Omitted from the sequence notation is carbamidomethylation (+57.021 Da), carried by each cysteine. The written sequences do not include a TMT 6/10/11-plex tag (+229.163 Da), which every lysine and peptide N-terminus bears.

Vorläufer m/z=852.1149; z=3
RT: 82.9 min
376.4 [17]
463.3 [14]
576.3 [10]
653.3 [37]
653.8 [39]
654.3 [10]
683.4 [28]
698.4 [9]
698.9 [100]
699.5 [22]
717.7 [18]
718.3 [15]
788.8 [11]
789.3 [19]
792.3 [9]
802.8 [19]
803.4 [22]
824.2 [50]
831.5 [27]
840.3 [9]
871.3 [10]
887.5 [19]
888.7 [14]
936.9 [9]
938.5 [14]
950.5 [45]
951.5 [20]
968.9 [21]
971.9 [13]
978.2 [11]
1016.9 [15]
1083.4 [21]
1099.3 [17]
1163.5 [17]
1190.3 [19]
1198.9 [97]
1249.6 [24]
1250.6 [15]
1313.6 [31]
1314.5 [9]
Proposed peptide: EFICTGRPDEGIPAVCFK
Est. probability: 99%
Explained intensity: 27%
Bonds covered: 6 of 17
Fragment annotation: 950.5 is y(6); 653.3 is b(9)++; 683.4 is y(3); 1249.6 is y(9); 968.9 is y(15)++; 951.5 is y(6) isotope; 802.8 is b(12)++; 717.7 is b(10)++; 376.4 is y(1); 1250.6 is y(9) isotope; 936.9 is b(15)++

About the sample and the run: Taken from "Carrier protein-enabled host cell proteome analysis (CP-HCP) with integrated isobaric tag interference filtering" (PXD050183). Source organism: Escherichia coli. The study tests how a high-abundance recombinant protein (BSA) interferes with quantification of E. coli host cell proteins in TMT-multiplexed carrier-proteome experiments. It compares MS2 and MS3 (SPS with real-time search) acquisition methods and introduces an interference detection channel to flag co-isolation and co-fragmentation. Sample conditions: strain: DH5-alpha; material: cell lysate digest; medium: LB broth. Proteolytic enzyme: trypsin. Fragment spectra were generated by CID and measured on Orbitrap Fusion. Fragments were measured at unit resolution, so match them within 0.5 m/z.